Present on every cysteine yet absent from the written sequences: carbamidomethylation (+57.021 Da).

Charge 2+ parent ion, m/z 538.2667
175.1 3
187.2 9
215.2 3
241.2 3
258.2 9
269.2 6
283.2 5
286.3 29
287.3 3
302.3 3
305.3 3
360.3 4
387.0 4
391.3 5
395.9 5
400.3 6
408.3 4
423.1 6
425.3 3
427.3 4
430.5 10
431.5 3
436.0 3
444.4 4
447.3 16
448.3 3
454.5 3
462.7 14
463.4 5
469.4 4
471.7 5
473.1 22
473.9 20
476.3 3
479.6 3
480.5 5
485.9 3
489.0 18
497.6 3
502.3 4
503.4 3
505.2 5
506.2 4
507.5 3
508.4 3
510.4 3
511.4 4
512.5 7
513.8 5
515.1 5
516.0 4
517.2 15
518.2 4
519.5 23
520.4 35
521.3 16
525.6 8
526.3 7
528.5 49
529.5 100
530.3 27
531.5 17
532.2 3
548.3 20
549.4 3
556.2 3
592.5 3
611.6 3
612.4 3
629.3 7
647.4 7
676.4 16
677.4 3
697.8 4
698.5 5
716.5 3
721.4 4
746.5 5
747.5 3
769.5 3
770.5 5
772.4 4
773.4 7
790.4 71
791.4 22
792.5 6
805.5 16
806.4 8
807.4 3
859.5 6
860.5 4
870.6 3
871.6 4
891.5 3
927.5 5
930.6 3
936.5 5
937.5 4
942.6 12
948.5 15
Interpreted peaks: {"y1 +R": 175.1, "y3 +NA": 360.3, "y4 +S": 447.3, "y5 +T": 548.3, "y6 +Q": 676.4, "y7 +N": 790.4, "y8^2+ +W": 489.0, "b2 +VW": 286.3, "b3 +N": 400.3, "b4 +Q": 528.5, "b5 +T": 629.3, "b6 +S": 716.5, "y7-18": 772.4, "y7-17": 773.4, "b4-18": 510.4, "b5-17": 612.4, "b6-18": 698.5, "a2": 258.2, "precursor-18^2+": 529.5, "y4 isotope": 448.3, "y5 isotope": 549.4, "y6 isotope": 677.4, "y7 isotope": 791.4}
Sequence: VWNQTSNAR - firm, 99%
Modifications: none
Molecular formula: C45H70N16O15
Bonds covered: 7 of 8
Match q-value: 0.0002
Neutral mass: 1074.519 Da

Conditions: Organism: Magallana gigas. Sample conditions: material: gill mitochondria; extract: phosphoprotein-enriched mitochondrial proteins. Protein digestion was performed with trypsin. The fragment scans are low resolution (about ±0.5 m/z).